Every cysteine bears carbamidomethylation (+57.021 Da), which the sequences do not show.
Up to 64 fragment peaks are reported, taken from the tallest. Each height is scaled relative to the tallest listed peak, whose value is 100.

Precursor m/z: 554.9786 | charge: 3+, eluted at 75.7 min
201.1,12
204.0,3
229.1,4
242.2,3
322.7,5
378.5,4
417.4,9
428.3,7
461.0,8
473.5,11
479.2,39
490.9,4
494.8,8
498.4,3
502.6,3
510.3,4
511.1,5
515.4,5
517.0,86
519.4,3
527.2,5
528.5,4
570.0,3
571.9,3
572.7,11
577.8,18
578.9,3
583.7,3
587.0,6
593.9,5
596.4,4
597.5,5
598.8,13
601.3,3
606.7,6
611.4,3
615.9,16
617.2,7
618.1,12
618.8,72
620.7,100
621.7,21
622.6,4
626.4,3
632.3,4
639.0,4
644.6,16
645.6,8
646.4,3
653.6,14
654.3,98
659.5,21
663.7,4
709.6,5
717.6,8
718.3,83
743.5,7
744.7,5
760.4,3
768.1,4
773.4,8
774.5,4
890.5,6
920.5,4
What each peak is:
y2 +GK 204.0
y4 +NV 417.4
y6 +VK 644.6
y7 +E 773.4
y8 +F 920.5
y8 2+ 461.0
y10 2+ +AF 570.0
y11 2+ +P 618.8
y12 2+ +A 654.3
y13 2+ +K 718.3
y13 3+ 479.2
y14 3+ +I 517.0
b2 +DI 229.1
b4 +KA 428.3
b6 +PA 596.4
b7 +F 743.5
b8 +F 890.5
b9 2+ +E 510.3
a2 201.1
y6 isotope 645.6
Shortlist:
#1 DIKAPAFFEVKNVGK [0.90]
Calculated mass: 1661.9141 Da | Precursor error: -0.1 ppm | Cleavages seen: 11 of 14 | Peptide ends: one end was not made by the enzyme

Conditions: The sample originates from Schizosaccharomyces pombe OY26. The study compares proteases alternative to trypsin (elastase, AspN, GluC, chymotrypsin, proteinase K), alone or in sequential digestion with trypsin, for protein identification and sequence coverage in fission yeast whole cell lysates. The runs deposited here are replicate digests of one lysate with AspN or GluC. Digestion was done with Asp-N. Acquired on LTQ Orbitrap Elite with CID. Expect fragment mass errors of up to 0.5 m/z.